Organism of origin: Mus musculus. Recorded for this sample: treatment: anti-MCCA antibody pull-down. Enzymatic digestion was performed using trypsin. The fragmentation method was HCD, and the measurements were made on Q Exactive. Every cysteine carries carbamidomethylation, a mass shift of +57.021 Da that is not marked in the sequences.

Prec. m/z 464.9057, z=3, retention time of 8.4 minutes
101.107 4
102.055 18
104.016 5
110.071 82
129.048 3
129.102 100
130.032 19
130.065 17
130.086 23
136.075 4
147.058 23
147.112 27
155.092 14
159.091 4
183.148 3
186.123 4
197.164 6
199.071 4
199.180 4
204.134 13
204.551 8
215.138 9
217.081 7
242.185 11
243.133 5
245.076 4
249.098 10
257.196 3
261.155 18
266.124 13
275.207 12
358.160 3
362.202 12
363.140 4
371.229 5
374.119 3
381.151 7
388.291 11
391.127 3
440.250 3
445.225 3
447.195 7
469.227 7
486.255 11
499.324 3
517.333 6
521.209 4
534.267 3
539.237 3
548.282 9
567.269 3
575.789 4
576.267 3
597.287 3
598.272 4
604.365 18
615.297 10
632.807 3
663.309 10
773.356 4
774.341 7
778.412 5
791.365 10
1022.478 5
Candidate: KLEDECTELKK
Estimated probability: 99%
Elemental formula: C58H101N15O22S; Calculated mass: 1391.6966 Da; Intensity explained: 43%; Backbone bonds with an ion: 9 of 10; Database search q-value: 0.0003; From protein: Myosin-7B (Myh7b, A2AQP0); Measured neutral mass: 1391.695 Da; Residues whose order the peaks leave open: C6-T7
What each peak is: a1 = 101.107, imm(E) = 102.055, y1-H2O = 129.102, y1-NH3 = 130.086, y1 = 147.112, b2 = 242.185, y2-H2O = 257.196, y2 = 275.207, int(LED) = 358.160, b3 = 371.229, int(EDE) = 374.119, y3 = 388.291, int(ECT) = 391.127, y7-H2O 2+ = 445.225, b4-NH3 = 469.227, b4 = 486.255, y4-H2O = 499.324, y4 = 517.333, y9 2+ = 576.267, b5-H2O = 597.287, b5-NH3 = 598.272, b5 = 615.297, y10 2+ = 632.807, y6 = 778.412, y8 = 1022.478